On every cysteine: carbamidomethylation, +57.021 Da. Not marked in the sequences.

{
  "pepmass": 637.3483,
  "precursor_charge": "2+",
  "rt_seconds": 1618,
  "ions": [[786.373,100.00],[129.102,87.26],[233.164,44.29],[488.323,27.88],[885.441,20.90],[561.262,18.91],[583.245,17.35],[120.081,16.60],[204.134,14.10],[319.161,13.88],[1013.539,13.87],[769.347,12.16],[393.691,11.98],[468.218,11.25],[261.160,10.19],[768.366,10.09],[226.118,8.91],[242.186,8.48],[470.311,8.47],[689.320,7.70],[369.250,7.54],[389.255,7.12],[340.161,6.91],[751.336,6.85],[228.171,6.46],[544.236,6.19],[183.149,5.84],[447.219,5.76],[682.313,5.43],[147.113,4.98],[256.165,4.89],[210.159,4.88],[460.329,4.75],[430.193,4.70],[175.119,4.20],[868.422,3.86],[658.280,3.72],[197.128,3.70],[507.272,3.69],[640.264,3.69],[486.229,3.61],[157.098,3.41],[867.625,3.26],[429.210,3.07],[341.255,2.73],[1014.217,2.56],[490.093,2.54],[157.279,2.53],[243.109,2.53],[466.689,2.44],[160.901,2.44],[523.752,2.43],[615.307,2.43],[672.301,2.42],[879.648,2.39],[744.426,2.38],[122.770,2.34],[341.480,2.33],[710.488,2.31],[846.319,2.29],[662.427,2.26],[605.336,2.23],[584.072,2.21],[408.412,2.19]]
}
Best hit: FIKVPQNQN[+0.9840]GK (prob. 0.99)
Modified residues: deamidation on N9
Calculated mass: 1272.6826 Da
Error: -0.5 ppm
Neutral mass: 1272.682 Da
Stretches of unproven order: F1-I2
Fragment annotation: 120.081: F immonium, 129.102: y(1)-H2O, 147.113: y(1), 197.128: int(VP), 204.134: y(2), 226.118: int(PQ), 228.171: int(KV), 233.164: a(2), 242.186: int(IK), 243.109: int(QN), 261.160: b(2), 319.161: y(3), 340.161: int(PQN), 341.255: int(IKV), 389.255: b(3), 393.691: y(7)++, 429.210: y(4)-H2O, 430.193: y(4)-NH3, 447.219: y(4), 460.329: a(4), 468.218: int(PQNQ), 470.311: b(4)-H2O, 488.323: b(4), 507.272: y(9)++, 544.236: y(5)-NH3, 561.262: y(5), 583.245: int(PQNQN[+0.9840]), 640.264: int(PQNQN[+0.9840]G), 672.301: y(6)-NH3, 689.320: y(6), 769.347: y(7)-NH3, 786.373: y(7), 868.422: y(8)-NH3, 885.441: y(8), 1013.539: y(9)

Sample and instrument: The sample is from Homo sapiens. Recorded for this sample: clinical group: histologically normal; time: fetal; material: testis; extract: basic reversed-phase peptide fractionation; method: basic reversed-phase fractionation, LTQ Orbitrap Elite; fraction: 05. How were the ions fragmented? By HCD.